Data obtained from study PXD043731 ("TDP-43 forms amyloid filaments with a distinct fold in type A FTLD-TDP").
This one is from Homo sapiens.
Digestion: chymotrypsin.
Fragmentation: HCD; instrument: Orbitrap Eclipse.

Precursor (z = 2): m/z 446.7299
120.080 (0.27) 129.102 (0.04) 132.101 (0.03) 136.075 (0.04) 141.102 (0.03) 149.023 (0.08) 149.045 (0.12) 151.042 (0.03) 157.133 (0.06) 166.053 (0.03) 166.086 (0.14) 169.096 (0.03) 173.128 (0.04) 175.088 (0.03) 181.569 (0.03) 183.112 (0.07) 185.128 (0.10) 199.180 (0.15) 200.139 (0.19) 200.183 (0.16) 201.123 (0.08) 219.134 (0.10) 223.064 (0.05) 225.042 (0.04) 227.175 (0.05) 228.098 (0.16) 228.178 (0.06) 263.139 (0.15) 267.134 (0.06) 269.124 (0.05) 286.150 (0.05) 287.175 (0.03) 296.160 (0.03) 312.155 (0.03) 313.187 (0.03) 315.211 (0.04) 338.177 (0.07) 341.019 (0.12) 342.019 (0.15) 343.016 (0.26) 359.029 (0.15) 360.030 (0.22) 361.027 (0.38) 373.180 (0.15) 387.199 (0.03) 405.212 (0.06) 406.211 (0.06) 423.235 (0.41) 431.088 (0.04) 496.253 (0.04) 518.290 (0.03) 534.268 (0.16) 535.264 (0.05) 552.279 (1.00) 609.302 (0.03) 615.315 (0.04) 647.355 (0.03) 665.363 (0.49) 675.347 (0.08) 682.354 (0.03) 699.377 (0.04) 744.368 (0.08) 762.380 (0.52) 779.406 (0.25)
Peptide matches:
1) (+42.01)-ANLERTF | confident, 99%
PTMs: acetylation on the N-terminus
Elemental formula: C39H61N11O13
Matched intensity: 48%
Neutral mass: 891.445 Da
Order not shown by the fragments: none
Peak labels:
120.080 (0.27)[F immonium] 129.102 (0.04)[n/a] 132.101 (0.03)[n/a] 136.075 (0.04)[n/a] 141.102 (0.03)[n/a] 149.023 (0.08)[n/a] 149.045 (0.12)[n/a] 151.042 (0.03)[n/a] 157.133 (0.06)[n/a] 166.053 (0.03)[n/a] 166.086 (0.14)[y1] 169.096 (0.03)[n/a] 173.128 (0.04)[n/a] 175.088 (0.03)[n/a] 181.569 (0.03)[n/a] 183.112 (0.07)[n/a] 185.128 (0.10)[n/a] 199.180 (0.15)[n/a] 200.139 (0.19)[n/a] 200.183 (0.16)[n/a] 201.123 (0.08)[n/a] 219.134 (0.10)[n/a] 223.064 (0.05)[n/a] 225.042 (0.04)[n/a] 227.175 (0.05)[n/a] 228.098 (0.16)[b2] 228.178 (0.06)[n/a] 263.139 (0.15)[n/a] 267.134 (0.06)[y2] 269.124 (0.05)[n/a] 286.150 (0.05)[internal ER] 287.175 (0.03)[n/a] 296.160 (0.03)[n/a] 312.155 (0.03)[n/a] 313.187 (0.03)[a3] 315.211 (0.04)[n/a] 338.177 (0.07)[n/a] 341.019 (0.12)[n/a] 342.019 (0.15)[n/a] 343.016 (0.26)[n/a] 359.029 (0.15)[n/a] 360.030 (0.22)[n/a] 361.027 (0.38)[n/a] 373.180 (0.15)[n/a] 387.199 (0.03)[internal ERT] 405.212 (0.06)[n/a] 406.211 (0.06)[y3-NH3] 423.235 (0.41)[y3] 431.088 (0.04)[n/a] 496.253 (0.04)[n/a] 518.290 (0.03)[n/a] 534.268 (0.16)[y4-H2O] 535.264 (0.05)[n/a] 552.279 (1.00)[y4] 609.302 (0.03)[b5-NH3] 615.315 (0.04)[n/a] 647.355 (0.03)[y5-H2O] 665.363 (0.49)[y5] 675.347 (0.08)[n/a] 682.354 (0.03)[n/a] 699.377 (0.04)[n/a] 744.368 (0.08)[n/a] 762.380 (0.52)[y6-NH3] 779.406 (0.25)[y6]